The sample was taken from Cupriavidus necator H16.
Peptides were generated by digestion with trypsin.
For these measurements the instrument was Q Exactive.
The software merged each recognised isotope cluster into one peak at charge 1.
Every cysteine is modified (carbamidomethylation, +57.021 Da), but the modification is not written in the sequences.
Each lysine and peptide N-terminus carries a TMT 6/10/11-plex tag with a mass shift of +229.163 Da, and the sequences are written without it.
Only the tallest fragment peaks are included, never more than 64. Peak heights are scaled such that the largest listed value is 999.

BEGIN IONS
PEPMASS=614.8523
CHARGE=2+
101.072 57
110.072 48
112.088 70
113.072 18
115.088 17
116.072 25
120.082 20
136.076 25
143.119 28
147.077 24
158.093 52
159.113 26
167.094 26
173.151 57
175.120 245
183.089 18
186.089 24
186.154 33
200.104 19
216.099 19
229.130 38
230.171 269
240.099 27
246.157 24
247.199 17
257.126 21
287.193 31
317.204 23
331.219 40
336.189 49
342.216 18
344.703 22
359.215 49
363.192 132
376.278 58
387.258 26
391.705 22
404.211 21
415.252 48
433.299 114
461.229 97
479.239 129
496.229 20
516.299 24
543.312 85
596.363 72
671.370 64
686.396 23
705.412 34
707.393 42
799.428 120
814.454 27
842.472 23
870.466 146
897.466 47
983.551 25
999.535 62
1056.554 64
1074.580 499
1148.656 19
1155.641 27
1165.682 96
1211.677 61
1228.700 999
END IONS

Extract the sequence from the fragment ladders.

The precursor's neutral mass is 1227.690 Da, given m/z 614.8523 and charge 2+.

y series, read from the C-terminus, starting from water plus a proton (19.018):
y1 175.120: +156.102 = R
y2 246.157: +71.037 = A
y 686.396: +440.239 = a gap that this step does not resolve
y 814.454: +128.058 = Q
Mass difference, last y ion to MH+: 414.24 = a mass that would fit A + N, or G + Q, after taking off the terminal +229.16

b ions read from the N-terminal end; the starting point is a proton (1.007):
b1 287.193: +286.186 = G with the terminal +229.16
b2 415.252: +128.059 = Q
b3 543.312: +128.060 = Q
b4 671.370: +128.058 = Q
b5 799.428: +128.058 = Q
b6 870.466: +71.038 = A
b7 983.551: +113.085 = L/I
Delta (MH+ - H2O - last b): 227.14 = a mass that would fit A + R, or L/I + N, or Q + V

This spectrum was matched to GQQQQALAR, which has a computed mass of 1227.689 Da. The steps do not tell L from I, so the letters chosen there are not shown by the ladders.

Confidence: 99%
Interpreted peaks: 101.072: Q immonium, 112.088: R-NH3 immonium, 158.093: y1-NH3, 175.120: y1, 229.130: y2-NH3, 230.171: whole tag, 246.157: y2, 287.193: b1, 342.216: y3-NH3, 387.258: a2, 415.252: b2, 543.312: b3, 671.370: b4, 686.396: y6, 799.428: b5, 814.454: y7, 842.472: a6, 870.466: b6, 983.551: b7, 1228.700: precursor